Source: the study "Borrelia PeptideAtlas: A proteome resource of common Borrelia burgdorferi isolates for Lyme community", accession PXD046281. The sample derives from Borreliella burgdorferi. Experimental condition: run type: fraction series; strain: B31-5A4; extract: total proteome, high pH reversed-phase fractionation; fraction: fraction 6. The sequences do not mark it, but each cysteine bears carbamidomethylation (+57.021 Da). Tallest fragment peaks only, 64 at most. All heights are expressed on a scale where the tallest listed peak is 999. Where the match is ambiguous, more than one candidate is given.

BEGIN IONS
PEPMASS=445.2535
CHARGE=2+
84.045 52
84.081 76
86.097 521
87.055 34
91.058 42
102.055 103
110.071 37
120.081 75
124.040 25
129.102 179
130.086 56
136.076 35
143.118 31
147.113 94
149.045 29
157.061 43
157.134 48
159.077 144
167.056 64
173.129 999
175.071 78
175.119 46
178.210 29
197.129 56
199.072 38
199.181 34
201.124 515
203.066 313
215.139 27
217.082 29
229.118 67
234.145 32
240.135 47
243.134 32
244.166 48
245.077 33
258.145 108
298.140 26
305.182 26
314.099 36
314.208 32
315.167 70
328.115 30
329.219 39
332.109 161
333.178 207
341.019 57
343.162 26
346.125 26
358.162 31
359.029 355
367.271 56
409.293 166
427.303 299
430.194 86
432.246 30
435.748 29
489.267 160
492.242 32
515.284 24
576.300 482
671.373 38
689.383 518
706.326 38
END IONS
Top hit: SISLNN(deam)IK (55%); alternatively SISLN(deam)NIK (35%); alternatively SILSNN(deam)IK (5%)
What each peak is for the first candidate:
84.08  immonium K-NH3
86.10  immonium L/I
87.06  immonium N
129.10  y1-H2O
130.09  y1-NH3
147.11  y1
173.13  a2
201.12  b2
229.12  N(deam)I internal
314.21  ISL internal
315.17  SLN internal
343.16  LNN(deam) internal
430.19  SLNN(deam) internal
489.27  y4
515.28  b5
671.37  y6-H2O
689.38  y6